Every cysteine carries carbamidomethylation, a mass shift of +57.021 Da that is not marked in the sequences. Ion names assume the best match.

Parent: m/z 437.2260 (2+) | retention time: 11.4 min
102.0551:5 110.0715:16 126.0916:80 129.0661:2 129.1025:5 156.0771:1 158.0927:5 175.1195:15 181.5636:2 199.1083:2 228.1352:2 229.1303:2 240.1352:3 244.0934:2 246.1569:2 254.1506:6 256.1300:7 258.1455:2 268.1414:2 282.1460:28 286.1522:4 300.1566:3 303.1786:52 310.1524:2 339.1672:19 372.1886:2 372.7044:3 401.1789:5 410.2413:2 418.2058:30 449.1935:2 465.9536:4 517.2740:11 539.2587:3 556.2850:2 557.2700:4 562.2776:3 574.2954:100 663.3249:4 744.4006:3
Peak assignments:
mz,ion
102.0551,a1+
126.0916,imm(K(ac)-NH3)
129.0661,internal GA
158.0927,y1-NH3+
175.1195,y1+
228.1352,internal K(+42.01)G
229.1303,y2-NH3+
244.0934,internal DGA
246.1569,y2+
282.1460,b2-H2O+
286.1522,y3-NH3+
300.1566,b2+
303.1786,y3+
339.1672,b3-H2O+
372.7044,y7++
401.1789,y4-NH3+
418.2058,y4+
517.2740,y5+
556.2850,y6-H2O+
557.2700,y6-NH3+
574.2954,y6+
744.4006,y7+
Assignment: EK(+42.01)GVDGAR (very strong, 99%)
Modifications: acetylation on K2; Elemental formula: C35H60N12O14; Explained intensity: 85%; Bonds covered: 7 of 7; Organism: Saccharomyces cerevisiae; Residues the ladder does not order: none

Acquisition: Organism(s): Saccharomyces cerevisiae. The protein sample was treated with trypsin for digestion. Recorded with HCD fragmentation (instrument: Orbitrap Eclipse).